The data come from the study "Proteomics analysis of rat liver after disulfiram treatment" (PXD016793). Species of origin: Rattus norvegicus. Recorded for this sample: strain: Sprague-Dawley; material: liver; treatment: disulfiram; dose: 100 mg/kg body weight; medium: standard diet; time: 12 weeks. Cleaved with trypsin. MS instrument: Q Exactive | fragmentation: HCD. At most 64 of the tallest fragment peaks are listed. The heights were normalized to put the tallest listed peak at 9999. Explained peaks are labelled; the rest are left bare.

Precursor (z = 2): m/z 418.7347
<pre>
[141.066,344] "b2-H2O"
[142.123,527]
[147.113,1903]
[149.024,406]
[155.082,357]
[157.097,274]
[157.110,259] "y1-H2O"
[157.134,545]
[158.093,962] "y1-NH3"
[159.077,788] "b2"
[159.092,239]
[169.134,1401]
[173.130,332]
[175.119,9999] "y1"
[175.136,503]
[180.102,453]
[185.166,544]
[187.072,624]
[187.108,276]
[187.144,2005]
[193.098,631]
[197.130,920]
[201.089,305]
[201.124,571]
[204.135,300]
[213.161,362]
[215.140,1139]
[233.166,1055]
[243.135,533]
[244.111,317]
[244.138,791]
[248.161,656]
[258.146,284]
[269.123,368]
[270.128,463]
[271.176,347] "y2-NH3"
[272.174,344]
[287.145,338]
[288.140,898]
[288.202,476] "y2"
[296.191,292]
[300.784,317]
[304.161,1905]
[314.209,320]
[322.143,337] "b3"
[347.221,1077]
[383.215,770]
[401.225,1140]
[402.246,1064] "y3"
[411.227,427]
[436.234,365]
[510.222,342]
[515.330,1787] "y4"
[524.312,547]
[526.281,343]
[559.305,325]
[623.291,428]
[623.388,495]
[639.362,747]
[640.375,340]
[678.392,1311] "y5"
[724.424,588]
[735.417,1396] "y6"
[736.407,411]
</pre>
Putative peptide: TGYLNLR
Confidence: very high
Other candidates: none in contention
Elemental formula: C37H61N11O11
Matched intensity: 37%
Protein match: DCC-interacting protein 13-beta (Appl2, B4F779)
Protein's organism: Rattus norvegicus
Observed mass: 835.455 Da
Residues the ladder does not order: none